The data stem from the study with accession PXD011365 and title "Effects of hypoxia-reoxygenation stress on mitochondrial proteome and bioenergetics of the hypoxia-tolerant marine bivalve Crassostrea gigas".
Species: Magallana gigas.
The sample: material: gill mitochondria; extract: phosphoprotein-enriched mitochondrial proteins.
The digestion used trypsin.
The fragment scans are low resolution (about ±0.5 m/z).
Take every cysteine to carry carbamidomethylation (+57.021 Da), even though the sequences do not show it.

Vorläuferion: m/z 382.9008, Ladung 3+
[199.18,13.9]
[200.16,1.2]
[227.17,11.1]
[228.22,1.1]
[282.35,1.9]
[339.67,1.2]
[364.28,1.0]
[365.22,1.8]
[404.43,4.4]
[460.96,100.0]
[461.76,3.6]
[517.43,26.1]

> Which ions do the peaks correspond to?
m/z 460.96: y7++
m/z 517.43: y8++
m/z 199.18: a2
m/z 227.17: b2
m/z 404.43: y6++

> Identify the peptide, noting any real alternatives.
ILIEDFIKR
Confidence: 0.99

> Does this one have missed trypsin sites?
Missed after K8; count 1.

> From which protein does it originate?
chitin synthase (A0A8W8N3M5), residues 678 to 686 (shared; other genes: 4).

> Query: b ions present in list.
b2.

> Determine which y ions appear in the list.
y6, y7 and y8.